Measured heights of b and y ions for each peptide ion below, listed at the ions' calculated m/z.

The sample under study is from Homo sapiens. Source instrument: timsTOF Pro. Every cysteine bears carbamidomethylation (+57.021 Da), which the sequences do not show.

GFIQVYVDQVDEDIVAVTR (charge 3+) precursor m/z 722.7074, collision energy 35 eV
(318.181 25%) b3
(446.272 62%) y4
(545.308 96%) b5
(545.341 78%) y5
(658.425 100%) y6
(708.372 70%) b6
(773.452 50%) y7
(807.440 34%) b7
(902.494 59%) y8
(1017.521 63%) y9
(1050.526 49%) b9

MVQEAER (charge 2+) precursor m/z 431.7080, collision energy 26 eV
(304.162 100%) y2
(375.199 71%) y3
(488.217 73%) b4
(504.241 67%) y4
(632.300 65%) y5
(731.368 65%) y6

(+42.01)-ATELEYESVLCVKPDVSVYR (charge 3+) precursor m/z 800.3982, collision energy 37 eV
(215.103 100%) b2
(338.182 12%) y2
(344.145 45%) b3
(457.229 72%) b4
(482.267 52%) y8²⁺
(524.283 54%) y4
(531.801 78%) y9²⁺
(586.272 43%) b5
(623.351 51%) y5
(668.358 54%) y11²⁺
(717.892 48%) y12²⁺
(749.335 33%) b6
(761.408 65%) y13²⁺
(825.930 48%) y14²⁺
(835.431 61%) y7
(878.378 33%) b7
(907.461 57%) y15²⁺
(963.526 71%) y8
(971.983 98%) y16²⁺
(1028.525 40%) y17²⁺
(1062.594 42%) y9
(1143.570 5%) y19²⁺
(1222.625 31%) y10
(1521.809 26%) y13

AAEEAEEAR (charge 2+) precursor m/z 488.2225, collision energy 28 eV
(375.199 100%) y3
(504.241 53%) y4
(575.278 70%) y5
(704.321 77%) y6
(730.289 79%) b7
(833.364 76%) y7
(904.401 43%) y8

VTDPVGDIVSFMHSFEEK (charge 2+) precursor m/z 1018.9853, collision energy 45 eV
(316.150 100%) b3
(405.198 52%) y3
(512.271 68%) b5
(552.266 49%) y4
(569.293 60%) b6
(639.298 58%) y5
(684.320 60%) b7
(776.357 75%) y6
(797.404 46%) b8
(907.398 37%) y7
(983.504 64%) b10
(1141.498 43%) y9
(1240.567 20%) y10
(1261.613 48%) b12
(1353.651 16%) y11
(1525.699 53%) y13

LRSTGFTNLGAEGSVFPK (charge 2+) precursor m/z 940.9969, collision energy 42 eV
(391.234 73%) y3
(577.334 61%) y5
(763.398 72%) y7
(834.436 48%) y8
(891.457 66%) y9
(1004.541 97%) y10
(1118.584 68%) y11
(1118.595 30%) b11
(1219.632 46%) y12
(1524.769 100%) y15

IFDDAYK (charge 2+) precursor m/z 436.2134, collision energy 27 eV
(310.176 37%) y2
(381.213 26%) y3
(496.240 17%) y4
(611.267 7%) y5
(758.336 100%) y6

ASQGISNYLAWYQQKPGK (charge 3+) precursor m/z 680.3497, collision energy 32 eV
(301.187 74%) y3
(344.156 60%) b4
(429.282 43%) y4
(457.241 61%) b5
(517.775 81%) y8²⁺
(553.293 65%) y9²⁺
(557.341 16%) y5
(609.835 100%) y10²⁺
(685.399 65%) y6
(748.388 75%) y12²⁺
(791.904 74%) y13²⁺
(848.446 36%) y14²⁺
(848.462 42%) y7
(876.957 65%) y15²⁺
(918.457 64%) b16²⁺
(940.986 73%) y16²⁺
(984.502 88%) y17²⁺
(1034.542 39%) y8
(1105.579 49%) y9
(1218.663 55%) y10